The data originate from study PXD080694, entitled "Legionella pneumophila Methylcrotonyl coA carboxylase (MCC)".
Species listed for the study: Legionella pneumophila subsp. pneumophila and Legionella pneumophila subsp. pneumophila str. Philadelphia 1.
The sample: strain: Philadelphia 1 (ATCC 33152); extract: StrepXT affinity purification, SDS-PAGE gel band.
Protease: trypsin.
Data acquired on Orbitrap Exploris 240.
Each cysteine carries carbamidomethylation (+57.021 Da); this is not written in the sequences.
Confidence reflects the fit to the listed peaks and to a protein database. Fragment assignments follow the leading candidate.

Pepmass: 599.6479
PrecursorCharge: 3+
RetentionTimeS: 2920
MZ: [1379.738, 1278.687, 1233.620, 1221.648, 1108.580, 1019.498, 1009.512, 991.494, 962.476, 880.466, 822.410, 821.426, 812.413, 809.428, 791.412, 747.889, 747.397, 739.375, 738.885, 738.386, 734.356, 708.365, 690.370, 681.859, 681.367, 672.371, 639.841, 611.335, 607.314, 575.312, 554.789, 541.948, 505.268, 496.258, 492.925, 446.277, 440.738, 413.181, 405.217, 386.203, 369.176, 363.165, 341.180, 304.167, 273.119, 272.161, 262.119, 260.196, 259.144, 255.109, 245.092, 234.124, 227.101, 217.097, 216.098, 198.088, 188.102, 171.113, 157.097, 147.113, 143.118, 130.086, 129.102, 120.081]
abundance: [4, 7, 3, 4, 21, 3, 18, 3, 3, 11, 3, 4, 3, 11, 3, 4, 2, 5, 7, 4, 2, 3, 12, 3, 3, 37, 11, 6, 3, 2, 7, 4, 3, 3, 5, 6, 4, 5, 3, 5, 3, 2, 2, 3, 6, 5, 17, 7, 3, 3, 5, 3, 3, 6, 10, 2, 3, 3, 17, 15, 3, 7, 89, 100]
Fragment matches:
ion	m/z
y1 +K	147.11
y2 +L	260.20
y3 +W	446.28
y4 +E	575.31
y5 +P	672.37
y6 +H	809.43
y6(2+)	405.22
y7 +A	880.47
y7(2+)	440.74
y8 +E	1009.51
y8(2+)	505.27
y9 +V	1108.58
y9(2+)	554.79
y10 +L	1221.65
y10(2+)	611.34
y11 +G	1278.69
y11(2+)	639.84
y12 +T	1379.74
y12(2+)	690.37
y13(2+) +N	747.40
b2 +GV	157.10
b3 +F	304.17
y1-NH3	130.09
y6-H2O	791.41
y8-H2O	991.49
y8-H2O(2+)	496.26
y12-H2O(2+)	681.37
y12-NH3(2+)	681.86
y13-H2O(2+)	738.39
y13-NH3(2+)	738.89
y14-NH3(2+)	812.41
a2	129.10
internal GL-CO	143.12
internal GL	171.11
internal NT-CO	188.10
internal NT-H2O	198.09
internal NT	216.10
internal PE	227.10
internal FN-CO	234.12
internal NTG-H2O	255.11
internal FN	262.12
internal TGL	272.16
internal NTG	273.12
internal FNT	363.17
internal NTGL	386.20
internal PEW	413.18
F immonium	120.08
Assignment: GVFNTGLVEAHPEWLK, high, 99%
Modified residues: none | Formula: C84H125N21O23 | Error: -2.1 ppm | Matched intensity: 90% | Backbone bonds with an ion: 14 of 15 | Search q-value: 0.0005 | Order not shown by the fragments: G1-V2